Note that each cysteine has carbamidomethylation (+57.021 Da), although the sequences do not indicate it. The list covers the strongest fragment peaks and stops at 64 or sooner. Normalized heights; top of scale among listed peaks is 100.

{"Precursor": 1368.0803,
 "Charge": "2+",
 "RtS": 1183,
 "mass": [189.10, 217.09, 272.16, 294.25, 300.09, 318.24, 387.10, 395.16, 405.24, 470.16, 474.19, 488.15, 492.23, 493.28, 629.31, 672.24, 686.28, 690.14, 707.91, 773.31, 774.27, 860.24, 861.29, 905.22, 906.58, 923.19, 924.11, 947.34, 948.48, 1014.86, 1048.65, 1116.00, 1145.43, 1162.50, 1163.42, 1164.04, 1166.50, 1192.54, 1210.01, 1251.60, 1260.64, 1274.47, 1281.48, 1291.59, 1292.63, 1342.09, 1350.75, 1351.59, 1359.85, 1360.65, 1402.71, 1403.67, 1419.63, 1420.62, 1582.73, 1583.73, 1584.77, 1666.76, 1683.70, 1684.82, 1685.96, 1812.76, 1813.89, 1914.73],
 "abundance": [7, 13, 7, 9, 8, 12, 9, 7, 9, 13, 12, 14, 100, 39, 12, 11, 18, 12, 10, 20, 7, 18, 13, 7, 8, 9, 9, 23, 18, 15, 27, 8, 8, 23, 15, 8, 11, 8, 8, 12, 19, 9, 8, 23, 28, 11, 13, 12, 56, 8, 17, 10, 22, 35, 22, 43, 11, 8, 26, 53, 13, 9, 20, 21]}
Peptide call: SETSTSDNTETYQENTSSSGHPTFK
Probability correct: 99%
PTMs: none
Calculated monoisotopic mass: 2734.1478 Da
Backbone bonds with an ion: 19 of 24
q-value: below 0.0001
Protein's organism: Homo sapiens
Fragment assignments: 294.25 -> y2, 395.16 -> y3, 492.23 -> y4, 629.31 -> y5, 686.28 -> y6, 773.31 -> y7, 860.24 -> y8, 947.34 -> y9, 1048.65 -> y10, 1162.50 -> y11, 1291.59 -> y12, 1419.63 -> y13, 1582.73 -> y14, 1683.70 -> y15, 1812.76 -> y16, 1014.86 -> y18(2+), 1166.50 -> y21(2+), 1210.01 -> y22(2+), 217.09 -> b2, 318.24 -> b3, 405.24 -> b4, 923.19 -> b9, 474.19 -> y4-H2O, 1145.43 -> y11-NH3, 1274.47 -> y12-NH3, 1666.76 -> y15-NH3, 300.09 -> b3-H2O, 387.10 -> b4-H2O, 488.15 -> b5-H2O, 690.14 -> b7-H2O, 905.22 -> b9-H2O, 189.10 -> a2, 1359.85 -> p-NH3(2+), 493.28 -> y4 iso1, 774.27 -> y7 iso1, 861.29 -> y8 iso1, 1163.42 -> y11 iso1

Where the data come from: The study covers Homo sapiens and Human coronavirus OC43. Experimental condition: strain: HEK293; material: cells. Digestion protease: trypsin. The instrument was Orbitrap Fusion Lumos, and the fragmentation method was HCD. Fragments were measured at unit resolution, so match them within 0.5 m/z.